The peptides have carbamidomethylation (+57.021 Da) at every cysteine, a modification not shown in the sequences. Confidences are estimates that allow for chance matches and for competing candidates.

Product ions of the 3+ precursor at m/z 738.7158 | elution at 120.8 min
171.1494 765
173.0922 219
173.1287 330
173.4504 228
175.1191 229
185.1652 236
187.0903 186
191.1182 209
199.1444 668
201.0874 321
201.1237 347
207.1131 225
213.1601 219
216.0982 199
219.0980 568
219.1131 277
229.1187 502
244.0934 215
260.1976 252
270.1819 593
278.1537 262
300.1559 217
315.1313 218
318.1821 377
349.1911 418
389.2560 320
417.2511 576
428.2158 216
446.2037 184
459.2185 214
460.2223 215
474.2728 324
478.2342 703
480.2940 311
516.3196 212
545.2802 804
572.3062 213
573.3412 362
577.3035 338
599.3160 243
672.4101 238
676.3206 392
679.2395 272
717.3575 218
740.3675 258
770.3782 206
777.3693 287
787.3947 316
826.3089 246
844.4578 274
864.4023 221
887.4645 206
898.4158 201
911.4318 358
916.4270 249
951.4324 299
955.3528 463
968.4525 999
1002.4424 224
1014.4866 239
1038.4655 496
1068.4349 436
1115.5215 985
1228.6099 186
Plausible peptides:
* VVAFVGVGDAAIFGGNYVEAMK (99%)
Mods: none; Molecular formula: C102H156N24O29S; Mass error: +2.9 ppm; Backbone bonds with an ion: 16 of 21; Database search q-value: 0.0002; Protein: Flavodoxin (HMPREF0397_0570, D5RBI5); Location: 79-100; Measured neutral mass: 2213.126 Da
Ions assigned:
y_9: 968.4525
y_10: 1115.5215
a_2: 171.1494
y_4: 478.2342
b_2: 199.1444
b_3: 270.1819
b_4: 417.2511
y_3: 349.1911
int. VAF: 318.1821
b_6: 573.3412
y_8: 911.4318
y_5: 577.3035
a_4: 389.2560
y_9-NH3: 951.4324
b_9: 844.4578
y_2: 278.1537
y_6: 740.3675
b_7: 672.4101
int. GDAA: 315.1313
int. VEA: 300.1559
y_4-H2O: 460.2223
int. GDA: 244.0934
b_5: 516.3196
y_11: 1228.6099

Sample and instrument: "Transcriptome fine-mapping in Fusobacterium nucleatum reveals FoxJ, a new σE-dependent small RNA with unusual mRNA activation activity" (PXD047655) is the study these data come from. Source organism: Fusobacterium nucleatum subsp. nucleatum ATCC 23726. The sample: strain: ATCC 23726; material: cells; genome: NZ_CP028109.1. Proteins were cut into peptides with trypsin. Peptides were fragmented with HCD and the spectra were recorded on Orbitrap Fusion.